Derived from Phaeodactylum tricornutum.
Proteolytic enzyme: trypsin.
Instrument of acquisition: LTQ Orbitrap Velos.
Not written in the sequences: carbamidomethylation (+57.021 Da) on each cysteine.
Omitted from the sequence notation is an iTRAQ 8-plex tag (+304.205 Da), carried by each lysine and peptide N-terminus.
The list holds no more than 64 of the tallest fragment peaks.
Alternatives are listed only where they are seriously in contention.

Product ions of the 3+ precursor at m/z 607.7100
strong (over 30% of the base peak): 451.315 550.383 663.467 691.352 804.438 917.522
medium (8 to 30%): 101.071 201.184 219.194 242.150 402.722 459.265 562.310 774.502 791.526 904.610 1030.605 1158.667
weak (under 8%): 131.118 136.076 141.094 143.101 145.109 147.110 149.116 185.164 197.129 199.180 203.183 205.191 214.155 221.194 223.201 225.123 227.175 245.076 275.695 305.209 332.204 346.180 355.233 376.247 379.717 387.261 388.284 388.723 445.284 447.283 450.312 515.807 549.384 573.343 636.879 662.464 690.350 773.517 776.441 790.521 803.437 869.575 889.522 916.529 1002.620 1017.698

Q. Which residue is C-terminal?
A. It is lysine (K).

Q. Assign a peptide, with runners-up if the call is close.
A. AADEILIQLVK
Confidence in the match: 99%

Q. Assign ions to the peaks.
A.
- imm. Q, 101.071
- internal IL-CO, 199.180
- internal IQ-CO, 214.155
- internal IL, 227.175
- internal IQ, 242.150
- internal DE, 245.076
- y2++, 275.695
- whole tag, 305.209
- internal LIQ, 355.233
- b1+, 376.247
- b2+, 447.283
- y1+, 451.315
- y2+, 550.383
- b3+, 562.310
- y3+, 663.467
- b4+, 691.352
- y4-H2O+, 773.517
- y4-NH3+, 774.502
- a5+, 776.441
- y4+, 791.526
- b5+, 804.438
- a6+, 889.522
- y5+, 904.610
- b6+, 917.522
- y6+, 1017.698
- b7+, 1030.605
- b8+, 1158.667

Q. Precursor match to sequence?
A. The calculated m/z comes out at 607.7150, for an error of -8.3 ppm.

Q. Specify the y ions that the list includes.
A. y1, y2, y3, y4, y5 and y6.

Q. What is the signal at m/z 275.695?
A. The signal at m/z 275.695 is annotated y2++: the last 2 residues (VK), charge 2+.

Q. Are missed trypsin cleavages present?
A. No site was missed.